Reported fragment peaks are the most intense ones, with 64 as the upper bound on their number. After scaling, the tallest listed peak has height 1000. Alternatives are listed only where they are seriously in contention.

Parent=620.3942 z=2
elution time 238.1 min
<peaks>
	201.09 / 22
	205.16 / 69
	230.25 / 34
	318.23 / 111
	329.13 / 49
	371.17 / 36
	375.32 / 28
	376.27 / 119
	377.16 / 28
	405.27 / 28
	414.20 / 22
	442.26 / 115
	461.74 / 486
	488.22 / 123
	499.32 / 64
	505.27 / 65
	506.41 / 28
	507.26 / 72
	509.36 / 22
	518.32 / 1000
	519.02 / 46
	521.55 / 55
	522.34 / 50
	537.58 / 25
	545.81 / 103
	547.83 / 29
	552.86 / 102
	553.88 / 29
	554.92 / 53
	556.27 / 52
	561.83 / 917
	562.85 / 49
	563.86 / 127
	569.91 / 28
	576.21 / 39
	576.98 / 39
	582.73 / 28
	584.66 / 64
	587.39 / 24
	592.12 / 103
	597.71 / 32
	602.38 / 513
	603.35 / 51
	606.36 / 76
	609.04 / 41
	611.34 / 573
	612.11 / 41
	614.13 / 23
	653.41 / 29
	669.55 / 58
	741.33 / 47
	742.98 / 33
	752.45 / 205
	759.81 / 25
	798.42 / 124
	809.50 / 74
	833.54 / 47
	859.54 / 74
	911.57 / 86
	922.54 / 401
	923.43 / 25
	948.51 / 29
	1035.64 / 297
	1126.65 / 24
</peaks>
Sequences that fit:
- [TMT6plex]-VLGPGVGILSV - 99%
Calculated mass: 1238.7801 Da
Mass error: -5.1 ppm
Intensity explained: 33%
Protein match: Bile acid-CoA:amino acid N-acyltransferase (Baat, Q63276)
Protein positions: 224-234
Measured neutral mass: 1238.774 Da
Specificity: one end was not made by the enzyme
Peak assignments:
205.16 y2
318.23 y3
488.22 y5
587.39 y6
741.33 y8
798.42 y9
911.57 y10
329.13 b1
442.26 b2
499.32 b3
653.41 b5
752.45 b6
809.50 b7
922.54 b8
1035.64 b9
611.34 p-H2O++
923.43 b8 isotope

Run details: The sample was prepared from Rattus norvegicus. The sample: strain: Han Wistar (RjHan:WI); time: 12 weeks on diet; diet: CDAA and CSAA animals mixed in one TMT plex. Digestion: trypsin. Mass spectrometer: Orbitrap Fusion Lumos. Fragmentation method: CID. Low-resolution MS/MS; allow 0.5 m/z on fragment masses.